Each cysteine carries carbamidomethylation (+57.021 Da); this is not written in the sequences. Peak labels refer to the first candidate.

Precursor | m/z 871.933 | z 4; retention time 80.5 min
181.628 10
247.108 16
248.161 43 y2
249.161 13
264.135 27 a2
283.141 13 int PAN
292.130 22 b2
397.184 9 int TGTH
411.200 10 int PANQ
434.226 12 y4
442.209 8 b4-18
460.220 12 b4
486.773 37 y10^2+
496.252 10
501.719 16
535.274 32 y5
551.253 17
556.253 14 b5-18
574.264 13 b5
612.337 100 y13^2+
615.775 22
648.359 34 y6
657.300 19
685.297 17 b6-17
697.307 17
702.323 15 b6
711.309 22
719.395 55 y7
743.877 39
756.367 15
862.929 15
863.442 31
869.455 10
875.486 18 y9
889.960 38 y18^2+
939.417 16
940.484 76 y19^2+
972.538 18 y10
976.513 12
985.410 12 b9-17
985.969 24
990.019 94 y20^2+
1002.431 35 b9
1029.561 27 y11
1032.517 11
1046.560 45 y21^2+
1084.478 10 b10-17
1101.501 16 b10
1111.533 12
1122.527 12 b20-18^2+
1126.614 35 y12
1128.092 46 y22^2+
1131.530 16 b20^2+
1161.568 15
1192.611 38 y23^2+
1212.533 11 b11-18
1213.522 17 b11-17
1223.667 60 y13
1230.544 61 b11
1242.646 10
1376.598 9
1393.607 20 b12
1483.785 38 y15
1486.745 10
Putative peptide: QYPANQGQDVEYLVTGTHPYPPGPGVALTADTK (confident)
Formula: C156H234N40O51; Calculated monoisotopic mass: 3483.6947 Da; Share of listed intensity explained: 76%; Bonds covered: 22 of 32; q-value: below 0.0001; Precursor neutral mass: 3483.703 Da

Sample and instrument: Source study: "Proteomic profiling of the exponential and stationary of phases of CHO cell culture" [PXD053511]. The specimen is from Cricetulus griseus. Cells treated briefly with cycloheximide, pelleted, RIPA lysis with sonication, semi-automated SP3 tryptic digestion; nano-LC C18 (50 cm PepMap) 140 min gradient, Orbitrap Eclipse positive-mode DDA with HCD, Orbitrap MS2. Recorded for this sample: strain: CHO-K1GS (non-antibody producing); material: cell pellet; medium: CD FortiCHO with 4 mM L-glutamine; treatment: cycloheximide before harvest; dose: 100 µg/ml for 5 min; time: 96 h (exponential phase). Enzymatic digestion was performed using trypsin. Acquired on Orbitrap Eclipse with HCD.